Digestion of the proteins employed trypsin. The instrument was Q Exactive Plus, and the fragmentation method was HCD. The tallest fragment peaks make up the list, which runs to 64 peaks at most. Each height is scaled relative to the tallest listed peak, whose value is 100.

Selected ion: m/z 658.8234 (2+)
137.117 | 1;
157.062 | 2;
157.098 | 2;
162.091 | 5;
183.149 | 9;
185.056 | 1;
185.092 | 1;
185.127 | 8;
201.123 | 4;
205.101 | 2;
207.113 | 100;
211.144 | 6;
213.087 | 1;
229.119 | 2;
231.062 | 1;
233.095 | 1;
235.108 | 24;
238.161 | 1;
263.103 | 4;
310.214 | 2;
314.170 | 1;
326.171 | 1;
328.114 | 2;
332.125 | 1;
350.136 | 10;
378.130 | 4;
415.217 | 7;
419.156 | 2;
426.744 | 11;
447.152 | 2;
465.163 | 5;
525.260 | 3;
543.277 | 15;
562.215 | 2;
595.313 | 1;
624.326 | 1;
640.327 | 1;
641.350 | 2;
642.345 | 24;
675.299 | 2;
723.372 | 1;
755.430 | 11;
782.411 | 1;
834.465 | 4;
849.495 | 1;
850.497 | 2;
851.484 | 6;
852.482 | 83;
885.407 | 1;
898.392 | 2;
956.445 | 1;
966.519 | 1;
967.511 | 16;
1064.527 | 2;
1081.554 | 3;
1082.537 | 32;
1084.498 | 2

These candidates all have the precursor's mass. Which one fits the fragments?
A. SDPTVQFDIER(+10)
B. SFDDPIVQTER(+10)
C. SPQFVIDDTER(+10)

B: SFDDPIVQTER(+10). Per candidate, the matched b and y ions number 2 for A, 15 for B and 4 for C.

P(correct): 0.99
Peak identities:
207.11 → a2
852.48 → y7
1082.54 → y9
642.35 → y5
235.11 → b2
967.51 → y8
543.28 → y4
755.43 → y6
426.74 → y7(2+)
350.14 → b3
183.15 → int. PI-CO
185.13 → y1
415.22 → y3
211.14 → int. PI
465.16 → b4
263.10 → int. FD
378.13 → int. FDD
834.47 → y7-H2O
328.11 → int. DDP
310.21 → int. PIV
1064.53 → y9-H2O
562.22 → b5
447.15 → b4-H2O
675.30 → b6
314.17 → y2
326.17 → int. DPI
332.13 → b3-H2O
213.09 → int. DP
185.09 → int. DP-CO
885.41 → b8-NH3
231.06 → int. DD